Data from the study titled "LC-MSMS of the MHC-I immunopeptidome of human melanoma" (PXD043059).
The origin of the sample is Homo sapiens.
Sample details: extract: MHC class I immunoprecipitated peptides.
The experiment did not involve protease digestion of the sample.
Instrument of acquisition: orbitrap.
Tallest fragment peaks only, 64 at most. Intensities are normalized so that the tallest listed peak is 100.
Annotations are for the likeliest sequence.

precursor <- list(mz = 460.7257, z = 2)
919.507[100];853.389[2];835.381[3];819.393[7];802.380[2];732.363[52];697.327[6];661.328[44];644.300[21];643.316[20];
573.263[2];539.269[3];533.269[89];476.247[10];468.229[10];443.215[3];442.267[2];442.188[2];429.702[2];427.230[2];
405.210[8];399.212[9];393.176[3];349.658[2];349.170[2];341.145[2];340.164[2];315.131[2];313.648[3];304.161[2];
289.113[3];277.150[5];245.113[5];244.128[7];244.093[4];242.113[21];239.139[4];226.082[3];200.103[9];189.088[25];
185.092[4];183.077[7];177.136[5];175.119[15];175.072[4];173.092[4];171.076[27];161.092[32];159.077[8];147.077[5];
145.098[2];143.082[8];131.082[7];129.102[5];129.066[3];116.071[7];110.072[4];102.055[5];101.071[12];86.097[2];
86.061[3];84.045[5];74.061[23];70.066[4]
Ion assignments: y1 +R = 175.119, y2 +E = 304.161, y3 +T = 405.210, y4 +A = 476.247, y5 +G = 533.269, y6 +Q = 661.328, y7 +A = 732.363, y8 +S = 819.393, b2 +TS = 189.088, y6-H2O = 643.316, y6-NH3 = 644.300, b2-H2O = 171.076, b3-H2O = 242.113, a1 = 74.061, a2 = 161.092, int. GA = 129.066, int. SA-CO = 131.082, int. AT-CO = 145.098, int. SA = 159.077, int. AT = 173.092, int. AQ = 200.103, immonium E-H2O = 84.045, immonium Q = 101.071, immonium E = 102.055
Hits:
1) TSAQGATER [99%]
Chemical formula: C35H61N13O16; Intensity explained: 64%; Protein match: Protein WWC3 (WWC3, Q9ULE0); Position in protein: 441-449; Precursor neutral mass: 919.437 Da